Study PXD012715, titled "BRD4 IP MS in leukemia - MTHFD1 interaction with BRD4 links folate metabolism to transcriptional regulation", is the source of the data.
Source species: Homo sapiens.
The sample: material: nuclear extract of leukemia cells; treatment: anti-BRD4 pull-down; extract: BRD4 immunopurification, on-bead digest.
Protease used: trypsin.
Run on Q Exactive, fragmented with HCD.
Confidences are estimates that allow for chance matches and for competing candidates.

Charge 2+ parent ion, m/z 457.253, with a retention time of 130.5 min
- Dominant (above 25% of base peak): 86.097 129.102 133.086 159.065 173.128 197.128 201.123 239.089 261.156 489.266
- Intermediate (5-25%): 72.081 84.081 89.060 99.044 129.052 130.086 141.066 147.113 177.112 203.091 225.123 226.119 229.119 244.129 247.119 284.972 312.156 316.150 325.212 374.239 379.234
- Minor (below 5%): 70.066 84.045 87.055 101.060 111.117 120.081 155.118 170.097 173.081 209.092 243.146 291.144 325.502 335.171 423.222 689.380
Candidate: (-17.03)-QLSLDINK
Estimated confidence: high, 99%
Modifications: cyclisation to pyroglutamate on the N-terminus
Elemental formula: C40H68N10O14
Theoretical neutral mass: 912.4916 Da
Backbone bonds with an ion: 6 of 7
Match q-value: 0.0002
Observed mass: 912.491 Da
Order not shown by the fragments: Q1-L2
Marked peaks: 147.113 y1+ +K; 261.156 y2+ +N; 374.239 y3+ +I; 489.266 y4+ +D; 689.380 y6+ +SL; 225.123 b2+ +(-17.03)-QL; 312.156 b3+ +S; 129.102 y1-H2O+; 130.086 y1-NH3+; 243.146 y2-H2O+; 244.129 y2-NH3+; 84.045 a1+; 197.128 a2+; 316.150 int(SLD); 84.081 imm(K-NH3); 86.097 imm(L/I); 87.055 imm(N)